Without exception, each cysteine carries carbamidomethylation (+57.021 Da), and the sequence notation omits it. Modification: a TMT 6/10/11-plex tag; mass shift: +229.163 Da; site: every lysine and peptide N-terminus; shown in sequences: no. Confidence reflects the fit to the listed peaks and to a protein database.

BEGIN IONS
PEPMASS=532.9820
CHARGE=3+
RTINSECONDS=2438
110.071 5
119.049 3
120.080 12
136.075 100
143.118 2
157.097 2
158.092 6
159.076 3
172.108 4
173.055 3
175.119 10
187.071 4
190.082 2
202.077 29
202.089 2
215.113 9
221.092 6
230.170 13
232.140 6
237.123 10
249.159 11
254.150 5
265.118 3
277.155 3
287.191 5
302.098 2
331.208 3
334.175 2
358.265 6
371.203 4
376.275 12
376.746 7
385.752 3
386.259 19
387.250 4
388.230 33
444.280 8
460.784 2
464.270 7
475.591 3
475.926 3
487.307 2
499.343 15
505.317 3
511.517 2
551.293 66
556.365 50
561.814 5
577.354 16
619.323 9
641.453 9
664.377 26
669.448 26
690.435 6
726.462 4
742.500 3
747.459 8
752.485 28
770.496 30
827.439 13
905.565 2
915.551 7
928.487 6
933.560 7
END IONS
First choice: GVIGLTYIYGVGR
Estimated confidence: 0.99
Modifications: only the fixed ones; Precursor mass error: +0.2 ppm; Share of listed intensity explained: 75%; Cleavages seen: 12 of 12; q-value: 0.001; Observed mass: 1595.924 Da; Residues whose order the peaks leave open: none
Labelled peaks:
136.08,imm. Y
157.10,internal GV
158.09,y1-NH3
175.12,y1
215.11,y2-NH3
221.09,internal YG
230.17,tag ion
232.14,y2
237.12,internal TY-CO
249.16,internal YI-CO
265.12,internal TY
277.16,internal YI
287.19,b1
331.21,y3
334.18,internal IYG
358.27,a2
371.20,y4-NH3
386.26,b2
388.23,y4
499.34,b3
551.29,y5
556.37,b4
641.45,a5
664.38,y6
669.45,b5
742.50,a6
752.49,b6-H2O
770.50,b6
827.44,y7
905.57,a7
915.55,b7-H2O
928.49,y8
933.56,b7

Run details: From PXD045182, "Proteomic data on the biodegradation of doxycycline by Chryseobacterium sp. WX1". Sample origin: Chryseobacterium sp. P567. Experimental condition: strain: WX1; material: cells; time: 24 h; medium: doxycycline degradation medium. The proteins underwent trypsin digestion. Spectra were acquired by HCD fragmentation; the instrument was Orbitrap Exploris 480.